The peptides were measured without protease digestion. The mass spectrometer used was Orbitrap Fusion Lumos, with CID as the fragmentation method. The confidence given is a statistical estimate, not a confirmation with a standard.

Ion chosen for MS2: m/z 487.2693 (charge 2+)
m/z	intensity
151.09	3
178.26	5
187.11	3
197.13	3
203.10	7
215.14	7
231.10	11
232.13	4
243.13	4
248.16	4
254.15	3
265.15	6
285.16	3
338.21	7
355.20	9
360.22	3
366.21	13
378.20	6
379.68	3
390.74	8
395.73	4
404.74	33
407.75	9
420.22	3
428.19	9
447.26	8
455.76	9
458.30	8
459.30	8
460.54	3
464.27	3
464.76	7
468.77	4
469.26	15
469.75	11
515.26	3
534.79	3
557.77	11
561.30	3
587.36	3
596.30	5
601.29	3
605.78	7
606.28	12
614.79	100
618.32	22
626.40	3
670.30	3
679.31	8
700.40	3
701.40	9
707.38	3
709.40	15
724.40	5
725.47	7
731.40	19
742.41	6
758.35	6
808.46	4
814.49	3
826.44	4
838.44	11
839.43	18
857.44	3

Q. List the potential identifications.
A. EIIGNSKNV
Chance of being right: 0.99

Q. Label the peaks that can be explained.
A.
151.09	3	unknown
178.26	5	unknown
187.11	3	unknown
197.13	3	unknown
203.10	7	unknown
215.14	7	a2
231.10	11	unknown
232.13	4	y2
243.13	4	b2
248.16	4	unknown
254.15	3	unknown
265.15	6	unknown
285.16	3	internal IGN
338.21	7	b3-H2O
355.20	9	unknown
360.22	3	y3
366.21	13	y7^2+
378.20	6	unknown
379.68	3	unknown
390.74	8	unknown
395.73	4	unknown
404.74	33	unknown
407.75	9	unknown
420.22	3	b8-NH3^2+
428.19	9	unknown
447.26	8	y4
455.76	9	unknown
458.30	8	unknown
459.30	8	unknown
460.54	3	unknown
464.27	3	unknown
464.76	7	unknown
468.77	4	unknown
469.26	15	unknown
469.75	11	unknown
515.26	3	unknown
534.79	3	unknown
557.77	11	unknown
561.30	3	y5
587.36	3	unknown
596.30	5	b6-H2O
601.29	3	y6-NH3
605.78	7	unknown
606.28	12	unknown
614.79	100	unknown
618.32	22	y6
626.40	3	unknown
670.30	3	unknown
679.31	8	unknown
700.40	3	unknown
701.40	9	unknown
707.38	3	unknown
709.40	15	unknown
724.40	5	b7-H2O
725.47	7	unknown
731.40	19	y7
742.41	6	b7
758.35	6	unknown
808.46	4	unknown
814.49	3	unknown
826.44	4	unknown
838.44	11	b8-H2O
839.43	18	b8-NH3
857.44	3	unknown